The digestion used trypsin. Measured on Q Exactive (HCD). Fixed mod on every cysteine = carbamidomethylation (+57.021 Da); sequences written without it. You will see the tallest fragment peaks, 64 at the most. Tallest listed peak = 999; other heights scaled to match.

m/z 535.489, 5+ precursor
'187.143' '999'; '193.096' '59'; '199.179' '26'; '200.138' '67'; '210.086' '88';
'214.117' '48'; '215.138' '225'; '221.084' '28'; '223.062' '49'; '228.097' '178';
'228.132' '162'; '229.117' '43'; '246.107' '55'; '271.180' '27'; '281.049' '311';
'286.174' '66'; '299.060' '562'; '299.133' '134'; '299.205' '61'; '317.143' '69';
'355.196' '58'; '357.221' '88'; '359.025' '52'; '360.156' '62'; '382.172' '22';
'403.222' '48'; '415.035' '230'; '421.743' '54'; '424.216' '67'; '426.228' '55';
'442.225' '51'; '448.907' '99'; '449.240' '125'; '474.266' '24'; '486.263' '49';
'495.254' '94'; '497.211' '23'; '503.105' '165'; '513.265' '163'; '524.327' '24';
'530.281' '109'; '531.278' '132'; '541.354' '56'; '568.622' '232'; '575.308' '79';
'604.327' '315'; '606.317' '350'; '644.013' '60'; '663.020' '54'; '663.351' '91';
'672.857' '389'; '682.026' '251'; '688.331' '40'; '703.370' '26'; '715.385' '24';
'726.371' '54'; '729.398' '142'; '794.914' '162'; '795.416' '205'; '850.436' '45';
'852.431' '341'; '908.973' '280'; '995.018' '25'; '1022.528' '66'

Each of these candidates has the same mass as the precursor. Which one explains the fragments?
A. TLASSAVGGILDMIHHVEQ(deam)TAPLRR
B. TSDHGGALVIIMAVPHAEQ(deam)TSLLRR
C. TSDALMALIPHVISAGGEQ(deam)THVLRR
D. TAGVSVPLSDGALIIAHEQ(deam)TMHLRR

The answer is TLASSAVGGILDMIHHVEQ(deam)TAPLRR, option A.

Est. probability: 0.98
Fragment matches: 187.143 [a2], 214.117 [int. VGG], 215.138 [b2], 228.097 [int. ASS-H2O], 228.132 [int. AVG], 229.117 [int. LD], 246.107 [int. ASS], 271.180 [y4++], 286.174 [b3], 317.143 [int. ASSA], 355.196 [b4-H2O], 357.221 [y6++], 360.156 [int. LDM], 403.222 [y10+++], 421.743 [y7++], 442.225 [b5-H2O], 448.907 [y11+++], 449.240 [y11+++ M+1], 486.263 [y8++], 513.265 [b6-H2O], 524.327 [y4-NH3], 530.281 [y13+++], 531.278 [b6], 541.354 [y4], 568.622 [y14+++], 604.327 [y10++], 606.317 [y15+++], 644.013 [y16+++], 663.020 [y17+++], 663.351 [y17+++ M+1], 672.857 [y11++], 682.026 [y18+++], 726.371 [b9-H2O], 729.398 [y12++], 794.914 [y13++], 795.416 [y13++ M+1], 852.431 [y14++], 908.973 [y15++], 1022.528 [y18++]